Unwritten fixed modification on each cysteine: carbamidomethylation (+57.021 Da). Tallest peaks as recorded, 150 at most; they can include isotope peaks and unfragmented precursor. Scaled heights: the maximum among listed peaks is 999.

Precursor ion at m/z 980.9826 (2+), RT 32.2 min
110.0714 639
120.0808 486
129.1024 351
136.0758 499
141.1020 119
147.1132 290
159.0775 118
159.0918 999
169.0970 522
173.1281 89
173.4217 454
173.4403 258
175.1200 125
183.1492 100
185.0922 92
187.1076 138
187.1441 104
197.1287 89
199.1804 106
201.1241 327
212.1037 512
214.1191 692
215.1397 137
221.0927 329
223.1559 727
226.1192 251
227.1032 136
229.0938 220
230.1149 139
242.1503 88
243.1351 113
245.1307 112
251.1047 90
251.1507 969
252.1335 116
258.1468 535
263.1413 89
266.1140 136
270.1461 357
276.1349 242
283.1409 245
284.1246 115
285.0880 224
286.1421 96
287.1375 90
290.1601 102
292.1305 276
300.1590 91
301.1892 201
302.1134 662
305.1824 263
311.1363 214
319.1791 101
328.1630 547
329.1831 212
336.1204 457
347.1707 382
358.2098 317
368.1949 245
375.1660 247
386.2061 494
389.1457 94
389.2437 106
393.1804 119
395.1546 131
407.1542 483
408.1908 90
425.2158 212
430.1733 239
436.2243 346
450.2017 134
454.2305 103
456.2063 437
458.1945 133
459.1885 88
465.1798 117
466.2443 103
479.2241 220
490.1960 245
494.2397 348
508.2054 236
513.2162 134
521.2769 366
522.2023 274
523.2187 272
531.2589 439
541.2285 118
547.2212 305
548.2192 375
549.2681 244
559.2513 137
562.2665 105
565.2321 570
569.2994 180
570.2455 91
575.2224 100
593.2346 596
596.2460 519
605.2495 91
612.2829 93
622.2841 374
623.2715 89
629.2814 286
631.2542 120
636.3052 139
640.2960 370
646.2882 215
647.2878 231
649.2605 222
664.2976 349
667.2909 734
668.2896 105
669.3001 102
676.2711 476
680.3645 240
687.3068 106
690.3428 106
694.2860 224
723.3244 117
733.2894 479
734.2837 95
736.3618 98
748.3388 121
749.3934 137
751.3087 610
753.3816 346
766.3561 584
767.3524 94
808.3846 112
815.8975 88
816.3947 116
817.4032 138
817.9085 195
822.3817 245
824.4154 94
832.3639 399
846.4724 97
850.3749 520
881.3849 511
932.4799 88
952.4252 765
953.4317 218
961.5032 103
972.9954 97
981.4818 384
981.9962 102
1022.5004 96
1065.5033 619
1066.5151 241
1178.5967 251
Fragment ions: y9+ (952.43); y6+ (667.29); b2+ (214.12); y10+ (1065.50); y7+ (766.36); b3+ (328.16); int. ATG-H2O (212.10); y8+ (881.38); int. PATGE (456.21); int. PAT (270.15); y1-H2O+ (129.10); y4+ (436.22); y1+ (147.11); y3+ (305.18); y11+ (1178.60); int. NPA (283.14); y10+ iso1 (1066.52); b5-NH3+ (479.22); y9+ iso1 (953.43); b3-NH3+ (311.14); b4+ (425.22); y16++ iso1 (817.91); b7-H2O+ (636.31); int. ATG (230.11); y16++ (817.40); int. PAT-H2O (252.13); y6+ iso1 (668.29); int. ADV (286.14); y7+ iso1 (767.35); b4-NH3+ (408.19)
Match: VNNPATGEIIADVACMGTK, 0.99
Mods: only the fixed ones | Calculated monoisotopic mass: 1959.9394 Da | Error: +5.7 ppm | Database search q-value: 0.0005 | Measured neutral mass: 1959.951 Da | Residues whose order the peaks leave open: V1-N2, A5-E8, A14-C15, G17-T18

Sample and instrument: Species: Arabidopsis thaliana. Experimental condition: strain: T87 cell line; material: cultured cells; genotype: stably expressing 3xFLAG-10xHis-NRPE1 and GFP; extract: anti-FLAG affinity purified Pol V complex; medium: JPL3 medium. The digesting enzyme was trypsin. Mass spectrometer Q Exactive, fragmentation HCD.